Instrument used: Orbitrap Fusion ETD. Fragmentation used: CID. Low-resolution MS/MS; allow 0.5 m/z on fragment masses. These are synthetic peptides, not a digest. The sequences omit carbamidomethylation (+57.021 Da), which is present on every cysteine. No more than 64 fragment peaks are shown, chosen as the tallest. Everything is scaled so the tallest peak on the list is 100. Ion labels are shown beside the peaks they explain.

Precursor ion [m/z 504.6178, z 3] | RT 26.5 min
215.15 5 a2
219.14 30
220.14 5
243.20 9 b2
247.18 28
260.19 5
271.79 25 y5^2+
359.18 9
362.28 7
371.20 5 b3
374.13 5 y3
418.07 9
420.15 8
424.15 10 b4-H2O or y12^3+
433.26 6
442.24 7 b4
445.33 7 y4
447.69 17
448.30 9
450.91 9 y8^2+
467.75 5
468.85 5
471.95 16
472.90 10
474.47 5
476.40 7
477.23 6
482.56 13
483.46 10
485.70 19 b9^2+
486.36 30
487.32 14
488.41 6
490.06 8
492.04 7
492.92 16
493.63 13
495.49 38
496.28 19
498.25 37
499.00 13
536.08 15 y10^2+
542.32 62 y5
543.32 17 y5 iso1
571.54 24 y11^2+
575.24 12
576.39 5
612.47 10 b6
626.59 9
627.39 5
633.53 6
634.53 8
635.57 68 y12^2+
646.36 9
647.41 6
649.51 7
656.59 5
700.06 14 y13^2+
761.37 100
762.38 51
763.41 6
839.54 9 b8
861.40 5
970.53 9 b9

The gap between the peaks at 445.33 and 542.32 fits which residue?
For a gap of 96.99, the match is proline (P), with residue mass 97.05.

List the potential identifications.
LEQAGIKVMPAAQR (99%)